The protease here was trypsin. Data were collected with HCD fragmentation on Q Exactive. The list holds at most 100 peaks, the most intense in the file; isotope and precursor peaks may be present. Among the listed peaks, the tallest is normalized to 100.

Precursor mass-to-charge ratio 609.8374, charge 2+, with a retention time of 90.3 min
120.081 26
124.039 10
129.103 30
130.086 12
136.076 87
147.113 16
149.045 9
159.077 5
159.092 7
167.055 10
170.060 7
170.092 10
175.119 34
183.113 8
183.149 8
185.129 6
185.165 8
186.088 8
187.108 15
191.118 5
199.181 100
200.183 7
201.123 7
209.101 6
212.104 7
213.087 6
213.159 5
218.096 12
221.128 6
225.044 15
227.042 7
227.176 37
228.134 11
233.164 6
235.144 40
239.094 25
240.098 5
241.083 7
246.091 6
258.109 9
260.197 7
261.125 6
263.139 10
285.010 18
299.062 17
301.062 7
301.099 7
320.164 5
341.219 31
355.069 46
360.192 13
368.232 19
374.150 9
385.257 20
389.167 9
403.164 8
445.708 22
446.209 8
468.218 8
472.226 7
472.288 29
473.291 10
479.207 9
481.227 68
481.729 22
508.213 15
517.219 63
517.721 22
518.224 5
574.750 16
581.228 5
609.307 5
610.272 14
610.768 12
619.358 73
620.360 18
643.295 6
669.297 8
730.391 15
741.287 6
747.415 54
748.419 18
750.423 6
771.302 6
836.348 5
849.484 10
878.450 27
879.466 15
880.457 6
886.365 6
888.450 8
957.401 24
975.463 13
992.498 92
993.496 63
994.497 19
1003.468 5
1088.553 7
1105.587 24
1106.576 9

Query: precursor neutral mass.
The value is 1217.660 Da, the product of (m/z − 1.00728) and 2.

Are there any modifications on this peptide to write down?
No, none to report.

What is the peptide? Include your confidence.
ILNMQFSPIR
How sure: 0.99

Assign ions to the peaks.
- a2, 199.181
- y8, 992.498
- y5, 619.358
- y8 isotope, 993.496
- y6, 747.415
- b2, 227.176
- y1, 175.119
- b3, 341.219
- y4, 472.288
- y7, 878.450
- immonium F, 120.081
- y9, 1105.587
- y3, 385.257
- y3-NH3, 368.232
- y8 2nd isotope, 994.497
- y5 isotope, 620.360
- y6 isotope, 748.419
- y6-NH3, 730.391
- y4 isotope, 473.291
- int NMQ, 374.150
- y9-NH3, 1088.553
- a2 isotope, 200.183